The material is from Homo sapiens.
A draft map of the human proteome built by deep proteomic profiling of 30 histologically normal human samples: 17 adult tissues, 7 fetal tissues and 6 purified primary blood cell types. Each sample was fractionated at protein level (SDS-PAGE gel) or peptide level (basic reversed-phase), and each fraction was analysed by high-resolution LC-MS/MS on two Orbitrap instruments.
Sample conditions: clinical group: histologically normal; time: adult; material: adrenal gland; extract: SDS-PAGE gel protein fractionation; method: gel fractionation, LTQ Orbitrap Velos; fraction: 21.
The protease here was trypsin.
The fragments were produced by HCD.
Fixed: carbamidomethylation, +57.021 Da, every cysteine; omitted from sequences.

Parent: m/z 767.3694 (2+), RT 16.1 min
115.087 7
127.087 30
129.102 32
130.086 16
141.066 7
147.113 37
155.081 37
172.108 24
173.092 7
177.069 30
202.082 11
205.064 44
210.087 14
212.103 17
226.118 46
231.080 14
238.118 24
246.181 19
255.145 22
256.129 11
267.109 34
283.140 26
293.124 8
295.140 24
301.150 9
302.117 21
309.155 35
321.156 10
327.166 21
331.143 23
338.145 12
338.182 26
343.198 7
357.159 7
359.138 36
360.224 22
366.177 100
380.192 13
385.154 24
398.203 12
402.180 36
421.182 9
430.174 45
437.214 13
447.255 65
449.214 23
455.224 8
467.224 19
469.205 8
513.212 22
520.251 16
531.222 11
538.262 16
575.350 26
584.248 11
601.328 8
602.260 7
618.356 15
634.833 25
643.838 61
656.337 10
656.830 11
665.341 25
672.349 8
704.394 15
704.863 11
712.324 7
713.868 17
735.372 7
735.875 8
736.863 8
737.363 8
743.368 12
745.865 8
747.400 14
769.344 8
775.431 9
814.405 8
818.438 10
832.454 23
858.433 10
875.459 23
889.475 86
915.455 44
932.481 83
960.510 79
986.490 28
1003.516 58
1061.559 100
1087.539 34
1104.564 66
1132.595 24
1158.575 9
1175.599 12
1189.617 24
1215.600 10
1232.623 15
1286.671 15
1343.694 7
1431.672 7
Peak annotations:
147.113	y1
246.181	y2
360.224	y3
447.255	y4
618.356	y5
747.400	y6
818.438	y7
875.459	y8
932.481	y9
1003.516	y10
1104.564	y11
1175.599	y12
1232.623	y13
665.341	y14²⁺
205.064	b2
302.117	b3
359.138	b4
430.174	b5
531.222	b6
602.260	b7
129.102	y1-H2O
130.086	y1-NH3
343.198	y3-NH3
601.328	y5-NH3
858.433	y8-NH3
915.455	y9-NH3
986.490	y10-NH3
1087.539	y11-NH3
1158.575	y12-NH3
1215.600	y13-NH3
656.337	y14-H2O²⁺
656.830	y14-NH3²⁺
141.066	b2-CH4SO
238.118	b3-CH4SO
295.140	b4-CH4SO
366.177	b5-CH4SO
467.224	b6-CH4SO
513.212	b6-H2O
538.262	b7-CH4SO
584.248	b7-H2O
177.069	a2
331.143	a4
402.180	a5
735.372	precursor-CH4SO²⁺
212.103	int. GPG
226.118	int. PGA
283.140	int. GPGA
301.150	int. SNV
327.166	int. PGAT
398.203	int. PGATA
455.224	int. PGATAG
735.875	precursor-CH4SO²⁺ isotope
Proposed sequence: M(ox)GPGATAGGAEK(carb)SNVK (0.99)
Modifications: oxidation on M1 and carbamylation on K12 | Monoisotopic mass: 1532.7253 Da | Mass error: -0.7 ppm | Share of listed intensity explained: 57% | Backbone bonds with an ion: 14 of 15 | Taxon: Homo sapiens